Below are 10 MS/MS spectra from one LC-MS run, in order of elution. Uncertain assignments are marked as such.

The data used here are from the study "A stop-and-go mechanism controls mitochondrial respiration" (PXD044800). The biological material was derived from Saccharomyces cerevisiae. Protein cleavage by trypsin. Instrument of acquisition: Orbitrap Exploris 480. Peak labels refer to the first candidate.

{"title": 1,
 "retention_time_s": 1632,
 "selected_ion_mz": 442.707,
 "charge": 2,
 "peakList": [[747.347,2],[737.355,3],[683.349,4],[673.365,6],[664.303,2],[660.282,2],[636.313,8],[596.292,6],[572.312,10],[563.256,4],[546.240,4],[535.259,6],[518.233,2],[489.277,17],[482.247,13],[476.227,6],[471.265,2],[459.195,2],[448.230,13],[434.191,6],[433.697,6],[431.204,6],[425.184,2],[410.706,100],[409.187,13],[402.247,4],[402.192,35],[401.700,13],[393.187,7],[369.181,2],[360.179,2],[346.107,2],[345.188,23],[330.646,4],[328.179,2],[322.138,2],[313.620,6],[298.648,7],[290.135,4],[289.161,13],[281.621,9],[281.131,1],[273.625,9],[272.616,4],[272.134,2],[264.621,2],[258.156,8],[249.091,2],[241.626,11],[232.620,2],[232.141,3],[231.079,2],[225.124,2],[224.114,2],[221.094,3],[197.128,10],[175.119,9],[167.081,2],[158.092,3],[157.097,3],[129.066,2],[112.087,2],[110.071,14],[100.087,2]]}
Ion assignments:
mz,ion
110.071,Imm-H
112.087,Imm-R-NH3
158.092,y1-NH3
175.119,y1
197.128,a2
225.124,b2
241.626,y4-CH4SO^2
258.156,y2-CH4SO
264.621,y4-H2O^2
273.625,y4^2
298.648,y5-CH4SO^2
322.138,b3-NH3
330.646,y5^2
345.188,y3-CH4SO
409.187,y3
410.706,parent-CH4SO^2
433.697,parent-H2O^2
434.191,parent-NH3^2
448.230,a4
459.195,b4-NH3
476.227,b4
482.247,y4-CH4SO
535.259,a5
546.240,y4
563.256,b5
596.292,y5-CH4SO
660.282,y5
Best hit: Q[Ammonia-loss]LNHSM[Oxidation]R
Estimated confidence: leaning, 65%
Other candidates: something else (doubtful, 35%)

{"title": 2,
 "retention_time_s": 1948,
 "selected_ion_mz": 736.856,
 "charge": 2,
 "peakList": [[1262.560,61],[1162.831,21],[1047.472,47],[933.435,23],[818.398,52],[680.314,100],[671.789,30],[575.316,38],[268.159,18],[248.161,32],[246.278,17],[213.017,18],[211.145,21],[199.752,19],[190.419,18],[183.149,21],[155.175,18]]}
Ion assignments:
mz,ion
183.149,a2
211.145,b2
248.161,y2
575.316,y5
671.789,y12-NH3^2
680.314,y12^2
818.398,y7
933.435,y8
1047.472,y9
1262.560,y11
Best hit: LPSQNN[Deamidated]NEAQQTK
Estimated confidence: leaning, 80%
Other candidates: LPSQNNN[Deamidated]EAQQTK (doubtful, 5%); something else (doubtful, 15%)

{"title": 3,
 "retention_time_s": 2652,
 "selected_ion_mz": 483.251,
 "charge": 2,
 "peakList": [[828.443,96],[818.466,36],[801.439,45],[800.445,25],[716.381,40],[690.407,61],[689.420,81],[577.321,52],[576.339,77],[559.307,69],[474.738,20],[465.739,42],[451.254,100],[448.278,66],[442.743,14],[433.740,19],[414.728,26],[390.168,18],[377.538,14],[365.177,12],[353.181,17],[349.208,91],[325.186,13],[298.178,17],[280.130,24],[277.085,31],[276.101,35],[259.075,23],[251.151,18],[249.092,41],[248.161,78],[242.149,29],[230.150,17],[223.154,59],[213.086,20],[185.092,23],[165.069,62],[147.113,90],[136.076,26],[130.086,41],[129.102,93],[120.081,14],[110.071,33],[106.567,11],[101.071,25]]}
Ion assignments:
mz,ion
101.071,Imm-Q
129.102,y1-H2O
130.086,y1-NH3
147.113,y1
230.150,y2-H2O
242.149,internal QL
248.161,y2
259.075,b2-NH3
276.101,b2
325.186,b3-CH4SO
349.208,y3
448.278,y4
451.254,parent-CH4SO^2
474.738,parent-NH3^2
559.307,y5-H2O
577.321,y5
690.407,y6
800.445,y7-H2O
801.439,y7-NH3
818.466,y7
Best hit: M[Oxidation]QLQ[Deamidated]VTTK
Estimated confidence: tentative, 60%
Other candidates: M[Oxidation]Q[Deamidated]LQVTTK (doubtful, 30%)

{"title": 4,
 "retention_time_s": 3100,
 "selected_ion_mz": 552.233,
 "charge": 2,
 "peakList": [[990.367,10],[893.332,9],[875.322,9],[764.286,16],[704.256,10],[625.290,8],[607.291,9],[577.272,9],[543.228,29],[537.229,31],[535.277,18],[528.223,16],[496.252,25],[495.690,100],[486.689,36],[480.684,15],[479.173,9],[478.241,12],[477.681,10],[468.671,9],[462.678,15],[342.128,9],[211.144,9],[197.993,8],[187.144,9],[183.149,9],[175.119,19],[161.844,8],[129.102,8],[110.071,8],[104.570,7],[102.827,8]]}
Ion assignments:
mz,ion
175.119,y1
183.149,a2
211.144,b2
478.241,y4-H2O
479.173,b4
486.689,y8-H2O^2
495.690,y8^2
496.252,y4
543.228,parent-H2O^2
607.291,y5-H2O
625.290,y5
764.286,y6
875.322,y7-H2O
893.332,y7
990.367,y8
Best hit: LPEDESYAR plus an aluminium ion in place of three protons (+23.958 Da), site not determined
Estimated confidence: fairly confident, 90%
Other candidates: none in contention

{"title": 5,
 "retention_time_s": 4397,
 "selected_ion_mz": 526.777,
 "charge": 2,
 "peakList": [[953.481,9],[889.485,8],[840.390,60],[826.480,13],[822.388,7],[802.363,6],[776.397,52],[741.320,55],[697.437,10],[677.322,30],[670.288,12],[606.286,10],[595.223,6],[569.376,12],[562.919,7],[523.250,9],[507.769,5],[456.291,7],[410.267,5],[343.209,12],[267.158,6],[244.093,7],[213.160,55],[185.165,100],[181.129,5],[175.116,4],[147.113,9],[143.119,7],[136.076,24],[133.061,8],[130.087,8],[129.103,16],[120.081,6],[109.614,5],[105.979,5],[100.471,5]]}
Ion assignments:
mz,ion
129.103,y1-H2O
130.087,y1-NH3
147.113,y1
185.165,a2
213.160,b2
523.250,y4
606.286,y5-CH4SO
670.288,y5
677.322,y6-CH4SO
741.320,y6
776.397,y7-CH4SO
822.388,y7-H2O
840.390,y7
953.481,y8
Best hit: VLVAM[Oxidation]DW[Trp->Kynurenin]AK
Estimated confidence: fairly confident, 85%
Other candidates: something else (doubtful, 15%)

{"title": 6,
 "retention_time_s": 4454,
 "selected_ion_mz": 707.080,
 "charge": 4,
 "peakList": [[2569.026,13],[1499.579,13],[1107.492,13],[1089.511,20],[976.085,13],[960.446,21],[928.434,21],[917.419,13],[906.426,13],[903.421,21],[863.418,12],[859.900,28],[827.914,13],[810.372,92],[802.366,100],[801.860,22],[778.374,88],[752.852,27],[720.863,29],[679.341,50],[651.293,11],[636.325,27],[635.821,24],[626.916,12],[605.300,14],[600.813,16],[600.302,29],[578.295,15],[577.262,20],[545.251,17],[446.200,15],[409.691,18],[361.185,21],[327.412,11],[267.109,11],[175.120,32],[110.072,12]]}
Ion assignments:
mz,ion
110.072,Imm-H
175.120,y1
267.109,internal HE
361.185,y3
409.691,b7-NH3^2
545.251,b10-H2O^2
577.262,y5
578.295,b5
752.852,y13^2
801.860,y14-NH3^2
802.366,y7
810.372,y14^2
859.900,y15^2
903.421,y16^2
906.426,b8
960.446,y17^2
1089.511,b10-H2O
1107.492,b10
Best hit: TPHEIQEANSVDMSALK[Carbamidomethyl]DPQTDADR
Estimated confidence: doubtful, 35%
Other candidates: something else (leaning, 65%)

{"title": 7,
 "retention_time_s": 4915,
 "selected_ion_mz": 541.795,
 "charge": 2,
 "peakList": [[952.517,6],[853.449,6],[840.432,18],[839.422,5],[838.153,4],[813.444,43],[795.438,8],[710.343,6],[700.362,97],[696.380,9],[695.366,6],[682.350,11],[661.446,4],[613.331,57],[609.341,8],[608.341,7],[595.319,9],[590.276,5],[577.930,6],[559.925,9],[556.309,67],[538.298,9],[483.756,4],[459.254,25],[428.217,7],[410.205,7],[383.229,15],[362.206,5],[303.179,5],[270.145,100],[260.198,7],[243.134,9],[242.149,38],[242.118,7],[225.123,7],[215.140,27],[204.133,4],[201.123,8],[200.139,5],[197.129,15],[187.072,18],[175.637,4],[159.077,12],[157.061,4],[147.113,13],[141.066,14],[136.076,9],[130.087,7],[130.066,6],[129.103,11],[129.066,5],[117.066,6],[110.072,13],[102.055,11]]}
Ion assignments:
mz,ion
129.066,a2
129.103,y1-H2O
130.087,y1-NH3
141.066,internal GT-H2O
147.113,y1
157.061,b2
159.077,internal GT
201.123,internal LS
204.133,y2
242.149,a3
270.145,b3
362.206,y4
383.229,b4
410.205,internal PPGTG
459.254,y5
538.298,y6-H2O
556.309,y6
595.319,y7-H2O
613.331,y7
682.350,y8-H2O
700.362,y8
795.438,y9-H2O
813.444,y9
Best hit: [Formyl]-GAILSGPPGTGK
Estimated confidence: fairly confident, 85%
Other candidates: something else (doubtful, 15%)

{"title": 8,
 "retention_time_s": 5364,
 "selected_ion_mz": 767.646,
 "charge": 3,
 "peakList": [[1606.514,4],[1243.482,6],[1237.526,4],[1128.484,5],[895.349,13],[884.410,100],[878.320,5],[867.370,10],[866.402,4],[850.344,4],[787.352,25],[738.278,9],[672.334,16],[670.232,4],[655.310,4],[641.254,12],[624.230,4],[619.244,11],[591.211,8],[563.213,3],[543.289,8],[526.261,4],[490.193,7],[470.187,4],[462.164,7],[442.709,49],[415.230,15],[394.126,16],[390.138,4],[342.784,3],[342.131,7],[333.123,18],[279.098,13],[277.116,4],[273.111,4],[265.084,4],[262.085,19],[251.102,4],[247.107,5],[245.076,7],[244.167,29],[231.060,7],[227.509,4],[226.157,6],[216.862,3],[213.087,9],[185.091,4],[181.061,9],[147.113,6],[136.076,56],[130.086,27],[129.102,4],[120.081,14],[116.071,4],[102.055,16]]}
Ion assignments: none made
Best hit: no peptide assigned

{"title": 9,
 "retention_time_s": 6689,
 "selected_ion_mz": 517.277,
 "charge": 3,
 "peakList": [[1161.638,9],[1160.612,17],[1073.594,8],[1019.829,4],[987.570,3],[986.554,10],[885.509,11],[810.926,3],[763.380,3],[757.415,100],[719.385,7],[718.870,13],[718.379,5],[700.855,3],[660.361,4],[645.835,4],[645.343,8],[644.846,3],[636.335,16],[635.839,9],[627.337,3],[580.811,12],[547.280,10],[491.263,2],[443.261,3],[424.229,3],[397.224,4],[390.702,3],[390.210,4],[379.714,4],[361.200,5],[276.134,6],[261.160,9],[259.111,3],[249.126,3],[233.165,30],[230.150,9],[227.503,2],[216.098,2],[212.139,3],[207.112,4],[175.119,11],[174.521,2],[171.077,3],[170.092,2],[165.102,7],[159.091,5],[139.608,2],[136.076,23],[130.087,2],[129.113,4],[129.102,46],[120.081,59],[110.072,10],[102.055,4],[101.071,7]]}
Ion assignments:
mz,ion
120.081,Imm-F
129.113,Imm-R
159.091,Imm-W
175.119,y1
212.139,internal TK-H2O
230.150,internal TK
233.165,a2
261.160,b2
361.200,y2
390.210,b3
397.224,internal PLW
443.261,y6^2
547.280,y3
580.811,y9^2
636.335,y10-H2O^2
645.343,y10^2
660.361,y4
718.870,y11^2
757.415,y5
885.509,y6
986.554,y7
1073.594,y8
1160.612,y9
Best hit: IFQ[Deamidated]SSTKPLWWR
Estimated confidence: confident, 98%
Other candidates: none in contention

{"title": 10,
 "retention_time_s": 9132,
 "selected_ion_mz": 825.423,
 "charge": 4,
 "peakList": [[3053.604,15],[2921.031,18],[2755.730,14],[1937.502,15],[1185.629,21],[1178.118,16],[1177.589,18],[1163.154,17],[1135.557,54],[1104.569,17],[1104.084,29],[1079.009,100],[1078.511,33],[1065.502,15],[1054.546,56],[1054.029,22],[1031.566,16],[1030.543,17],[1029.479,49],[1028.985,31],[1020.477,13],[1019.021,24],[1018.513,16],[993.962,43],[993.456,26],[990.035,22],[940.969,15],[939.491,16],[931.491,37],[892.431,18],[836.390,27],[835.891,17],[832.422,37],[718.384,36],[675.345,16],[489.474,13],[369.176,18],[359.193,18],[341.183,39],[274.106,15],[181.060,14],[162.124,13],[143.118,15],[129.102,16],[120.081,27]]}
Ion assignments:
mz,ion
120.081,Imm-F
129.102,y1-H2O
274.106,b3
369.176,b4-H2O
718.384,y6
832.422,y7
931.491,y8
990.035,y19^2
1018.513,y20^2
1019.021,y20^2 13C
1030.543,y9
1054.029,y21^2
Best hit: ESGIVSTGNTFVAGVGAGITEAVLVVNPM[Oxidation]EVVK with a potassium ion in place of a proton (+37.956 Da); the site is not settled
Estimated confidence: tentative, 40%
Other candidates: something else (tentative, 60%)